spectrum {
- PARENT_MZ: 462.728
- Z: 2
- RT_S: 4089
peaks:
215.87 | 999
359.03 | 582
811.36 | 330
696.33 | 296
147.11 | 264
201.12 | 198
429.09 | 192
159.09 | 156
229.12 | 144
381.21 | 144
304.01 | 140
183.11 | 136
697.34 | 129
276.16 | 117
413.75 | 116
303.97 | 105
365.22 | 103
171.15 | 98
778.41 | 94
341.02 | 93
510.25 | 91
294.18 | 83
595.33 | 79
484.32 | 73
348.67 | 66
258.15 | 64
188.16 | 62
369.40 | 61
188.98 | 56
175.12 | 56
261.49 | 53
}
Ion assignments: 147.11 = y1, 294.18 = y2, 381.21 = y3, 510.25 = y4, 696.33 = y5, 348.67 = y5(2+), 811.36 = y6, 229.12 = b2, 201.12 = a2, 159.09 = imm W
Top candidate: LDWESFK
Probability correct: 99%
Formula: C44H61N9O13
Intensity explained: 34%
Bond coverage: 6 of 6

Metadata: The sample is from Bos taurus. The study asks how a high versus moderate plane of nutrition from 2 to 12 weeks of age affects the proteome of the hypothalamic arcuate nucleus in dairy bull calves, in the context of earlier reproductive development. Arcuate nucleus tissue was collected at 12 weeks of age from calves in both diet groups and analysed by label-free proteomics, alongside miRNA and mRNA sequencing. Sample conditions: material: hypothalamic arcuate nucleus. The proteins underwent trypsin digestion. Instrument: Q Exactive HF, HCD.